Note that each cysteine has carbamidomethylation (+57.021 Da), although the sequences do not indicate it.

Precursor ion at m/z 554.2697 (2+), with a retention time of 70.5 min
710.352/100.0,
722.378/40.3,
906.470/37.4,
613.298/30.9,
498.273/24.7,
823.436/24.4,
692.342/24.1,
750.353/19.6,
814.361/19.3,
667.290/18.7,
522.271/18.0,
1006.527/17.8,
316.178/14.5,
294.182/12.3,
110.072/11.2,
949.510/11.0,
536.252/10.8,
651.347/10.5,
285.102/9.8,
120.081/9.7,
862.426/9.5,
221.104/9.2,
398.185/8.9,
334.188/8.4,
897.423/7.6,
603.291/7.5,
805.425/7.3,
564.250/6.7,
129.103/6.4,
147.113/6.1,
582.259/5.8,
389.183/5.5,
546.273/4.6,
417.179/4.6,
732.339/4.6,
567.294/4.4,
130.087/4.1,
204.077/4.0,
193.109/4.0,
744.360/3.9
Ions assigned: y1 +K (147.113), y2 +F (294.182), y4 +GF (498.273), y5 +N(deam) (613.298), y6 +P (710.352), y7 +L (823.436), b2 +HM(ox) (285.102), b3 +L (398.185), b6 +PN(deam)G (667.290), b7 +F (814.361), y1-H2O (129.103), y1-NH3 (130.087), y8-CH4SO (906.470), b2-CH4SO (221.104), b3-CH4SO (334.188), b6-CH4SO (603.291), b7-CH4SO (750.353), b8-CH4SO (897.423), prec-CH4SO^2 (522.271), int. PN(deam)GF (417.179), int. PN(deam)GFF (564.250), imm. H (110.072), imm. F (120.081)
Ranked matches:
1. HM(ox)LPN(deam)GFFK, probability 98%
Elemental formula: C52H74N12O13S | Theoretical neutral mass: 1106.5219 Da | Explained intensity: 69% | Bonds covered: 7 of 8 | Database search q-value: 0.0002 | Protein: Ribosomal protein L32, putative (BN1205_108820, B6KLD4) | Protein positions: 67-75 | Stretches of unproven order: H1-M2

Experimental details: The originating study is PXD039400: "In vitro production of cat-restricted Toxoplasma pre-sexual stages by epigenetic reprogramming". Species in the dataset: Homo sapiens and Toxoplasma gondii RH. The sample: strain: RH AP2XII-1 mAID / AP2XI-2 mAID; material: infected human foreskin fibroblast cells; genotype: AP2XII-1 and AP2XI-2 conditional double knockdown (auxin-inducible degron); treatment: indole-3-acetic acid (AP2 depletion); time: 48 h; medium: DMEM with 10% fetal bovine serum. Protease: trypsin. Acquired on Q Exactive HF.